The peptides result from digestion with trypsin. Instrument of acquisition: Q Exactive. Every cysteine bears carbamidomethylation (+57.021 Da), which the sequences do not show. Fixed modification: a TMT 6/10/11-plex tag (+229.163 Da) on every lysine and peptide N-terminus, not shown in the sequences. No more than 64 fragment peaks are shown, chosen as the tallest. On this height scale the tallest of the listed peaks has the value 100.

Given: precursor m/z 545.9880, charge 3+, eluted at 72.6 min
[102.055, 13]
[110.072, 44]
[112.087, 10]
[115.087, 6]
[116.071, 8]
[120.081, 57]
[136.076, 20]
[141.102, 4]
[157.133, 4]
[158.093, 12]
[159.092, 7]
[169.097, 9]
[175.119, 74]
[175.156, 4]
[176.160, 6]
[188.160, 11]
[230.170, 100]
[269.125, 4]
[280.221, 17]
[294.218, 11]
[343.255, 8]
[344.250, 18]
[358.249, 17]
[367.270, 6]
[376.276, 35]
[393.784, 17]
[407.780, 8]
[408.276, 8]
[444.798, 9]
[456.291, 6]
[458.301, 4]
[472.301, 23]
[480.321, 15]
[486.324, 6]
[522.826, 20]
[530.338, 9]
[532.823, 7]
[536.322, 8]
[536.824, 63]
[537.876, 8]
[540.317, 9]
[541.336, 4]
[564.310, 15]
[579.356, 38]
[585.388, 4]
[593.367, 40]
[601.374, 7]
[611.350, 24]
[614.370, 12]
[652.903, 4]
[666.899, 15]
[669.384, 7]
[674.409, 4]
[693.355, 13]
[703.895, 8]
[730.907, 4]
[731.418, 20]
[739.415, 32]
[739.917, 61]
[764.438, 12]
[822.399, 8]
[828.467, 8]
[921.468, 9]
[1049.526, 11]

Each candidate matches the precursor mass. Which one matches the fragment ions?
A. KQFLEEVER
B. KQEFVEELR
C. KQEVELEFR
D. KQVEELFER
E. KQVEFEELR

The answer is KQVEELFER, option D.

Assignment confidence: confident
Peaks accounted for:
  175.119 y1
  564.310 y4
  693.355 y5
  822.399 y6
  921.468 y7
  1049.526 y8
  294.218 b1^2
  358.249 b2^2
  407.780 b3^2
  472.301 b4^2
  536.824 b5^2
  593.367 b6^2
  666.899 b7^2
  731.418 b8^2
  158.093 y1-NH3
  540.317 parent-NH3^3
  102.055 imm. E
  112.087 imm. R-NH3
  120.081 imm. F
  230.170 tag ion